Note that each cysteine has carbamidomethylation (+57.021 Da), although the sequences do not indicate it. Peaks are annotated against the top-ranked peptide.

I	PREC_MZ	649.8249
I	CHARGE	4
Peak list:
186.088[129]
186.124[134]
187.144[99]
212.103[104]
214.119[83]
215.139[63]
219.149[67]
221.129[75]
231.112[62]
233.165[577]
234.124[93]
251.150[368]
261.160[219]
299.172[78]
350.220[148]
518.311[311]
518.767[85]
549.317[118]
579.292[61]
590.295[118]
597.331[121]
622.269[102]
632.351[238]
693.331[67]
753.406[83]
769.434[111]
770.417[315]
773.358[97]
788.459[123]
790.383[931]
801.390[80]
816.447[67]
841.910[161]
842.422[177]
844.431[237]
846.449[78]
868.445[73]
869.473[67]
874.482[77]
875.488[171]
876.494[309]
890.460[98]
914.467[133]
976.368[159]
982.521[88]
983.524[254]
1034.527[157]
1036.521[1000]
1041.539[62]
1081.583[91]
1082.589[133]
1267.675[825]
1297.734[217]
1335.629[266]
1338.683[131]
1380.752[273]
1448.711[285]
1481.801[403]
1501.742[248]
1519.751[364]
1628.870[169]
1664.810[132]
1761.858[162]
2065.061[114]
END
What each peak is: 753.41 (y7); 890.46 (y8 +H); 1335.63 (y12); 1448.71 (y13 +I); 1519.75 (y14 +A); 841.91 (y15²⁺ +Y); 590.30 (b5); 801.39 (b7 +PN); 914.47 (b8 +I); 1501.74 (y14-H2O); 1664.81 (y15-H2O)
Candidate: FQTNVPNIYAIGDCIHGPMLAHK (probable)
Molecular formula: C116H178N32O32S2; Calculated monoisotopic mass: 2595.2726 Da; Explained intensity: 16%; Cleavages seen: 8 of 22; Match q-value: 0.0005; Organism: Nematostella vectensis

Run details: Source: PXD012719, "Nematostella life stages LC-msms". The sample comes from Nematostella vectensis. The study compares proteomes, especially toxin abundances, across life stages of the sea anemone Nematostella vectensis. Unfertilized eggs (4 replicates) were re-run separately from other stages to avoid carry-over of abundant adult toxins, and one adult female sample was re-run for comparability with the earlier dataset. The protease used was trypsin. Instrument = Q Exactive. Where isotope peaks gave a fragment's charge, it was converted to its singly charged m/z.